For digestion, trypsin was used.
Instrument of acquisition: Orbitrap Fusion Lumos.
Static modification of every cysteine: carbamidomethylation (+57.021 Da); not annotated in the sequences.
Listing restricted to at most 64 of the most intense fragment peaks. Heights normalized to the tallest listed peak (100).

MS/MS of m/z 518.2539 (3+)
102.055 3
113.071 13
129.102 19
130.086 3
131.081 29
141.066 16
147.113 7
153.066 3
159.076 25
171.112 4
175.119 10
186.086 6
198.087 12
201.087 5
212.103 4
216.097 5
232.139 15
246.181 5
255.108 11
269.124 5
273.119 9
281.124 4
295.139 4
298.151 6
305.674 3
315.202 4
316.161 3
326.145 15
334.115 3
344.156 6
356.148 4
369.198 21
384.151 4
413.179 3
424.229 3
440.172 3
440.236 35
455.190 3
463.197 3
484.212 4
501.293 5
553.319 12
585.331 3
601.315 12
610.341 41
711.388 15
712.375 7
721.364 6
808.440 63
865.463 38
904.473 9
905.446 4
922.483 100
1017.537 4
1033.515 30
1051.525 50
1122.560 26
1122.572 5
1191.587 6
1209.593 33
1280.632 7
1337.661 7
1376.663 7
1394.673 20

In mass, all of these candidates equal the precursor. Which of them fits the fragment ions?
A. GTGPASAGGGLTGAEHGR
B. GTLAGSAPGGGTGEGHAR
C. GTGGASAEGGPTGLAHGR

Answer: C

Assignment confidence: 99%
Peak identities:
immonium E 102.055
a2 131.081
b2-H2O 141.066
b2 159.076
internal GL 171.112
y1 175.119
internal GGA 186.086
b3-H2O 198.087
internal AE 201.087
internal GGP 212.103
b3 216.097
y2 232.139
b4-H2O 255.108
b4 273.119
y6^2+ 305.674
a5 316.161
b5-H2O 326.145
b5 344.156
y3 369.198
b6-H2O 413.179
y9-H2O^2+ 424.229
y4 440.236
b7-H2O 484.212
y5 553.319
y6 610.341
y7 711.388
y8 808.440
y9 865.463
y10-H2O 904.473
y10 922.483
y11-H2O 1033.515
y11 1051.525
y12 1122.560
y13-H2O 1191.587
y13 1209.593
y14 1280.632
y15 1337.661
y16-H2O 1376.663
y16 1394.673